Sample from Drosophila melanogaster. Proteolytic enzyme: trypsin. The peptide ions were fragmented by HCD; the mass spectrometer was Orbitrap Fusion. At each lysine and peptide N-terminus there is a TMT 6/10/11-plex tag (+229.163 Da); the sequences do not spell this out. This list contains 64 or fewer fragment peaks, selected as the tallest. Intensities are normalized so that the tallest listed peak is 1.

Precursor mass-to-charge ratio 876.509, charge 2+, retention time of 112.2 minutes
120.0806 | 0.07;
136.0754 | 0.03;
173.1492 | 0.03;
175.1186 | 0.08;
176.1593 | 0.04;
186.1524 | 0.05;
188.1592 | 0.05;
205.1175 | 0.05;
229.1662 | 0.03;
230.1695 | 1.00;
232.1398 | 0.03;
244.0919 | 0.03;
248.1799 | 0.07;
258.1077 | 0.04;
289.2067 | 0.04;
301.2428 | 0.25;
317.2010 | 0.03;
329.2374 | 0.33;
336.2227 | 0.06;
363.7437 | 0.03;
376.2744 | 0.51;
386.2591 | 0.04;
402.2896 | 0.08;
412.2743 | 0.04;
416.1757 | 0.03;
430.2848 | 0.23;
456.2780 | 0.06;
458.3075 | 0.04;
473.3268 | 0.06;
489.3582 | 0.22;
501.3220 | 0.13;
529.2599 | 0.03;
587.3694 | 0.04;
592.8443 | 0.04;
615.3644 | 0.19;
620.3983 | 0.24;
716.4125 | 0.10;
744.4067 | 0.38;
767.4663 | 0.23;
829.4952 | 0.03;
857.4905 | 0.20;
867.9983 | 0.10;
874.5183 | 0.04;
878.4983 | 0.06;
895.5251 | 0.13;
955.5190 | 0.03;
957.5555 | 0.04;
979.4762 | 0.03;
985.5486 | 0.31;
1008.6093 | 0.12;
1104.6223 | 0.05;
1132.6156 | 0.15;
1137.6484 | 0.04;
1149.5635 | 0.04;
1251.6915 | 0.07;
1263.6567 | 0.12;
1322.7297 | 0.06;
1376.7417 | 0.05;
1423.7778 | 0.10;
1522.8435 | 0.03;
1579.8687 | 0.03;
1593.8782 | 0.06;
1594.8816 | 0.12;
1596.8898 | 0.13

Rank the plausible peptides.
VTANELQFMLK [0.99]

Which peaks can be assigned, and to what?
230.1695	cleaved tag
376.2744	y1+
744.4067	b5+
329.2374	b1+
985.5486	b7+
301.2428	a1+
620.3983	y3+
767.4663	y4+
430.2848	b2+
489.3582	y2+
857.4905	b6+
615.3644	b4+
1132.6156	b8+
895.5251	y5+
501.3220	b3+
1263.6567	b9+
1008.6093	y6+
716.4125	a5+
1423.7778	y10+
867.9983	parent-NH3++
402.2896	a2+
120.0806	immonium F
1251.6915	y8+
473.3268	a3+
1322.7297	y9+
878.4983	y5-NH3+
1376.7417	b10+
1104.6223	a8+
1137.6484	y7+
957.5555	a7+
587.3694	a4+
412.2743	b2-H2O+
829.4952	a6+
416.1757	TANE internal
244.0919	NE internal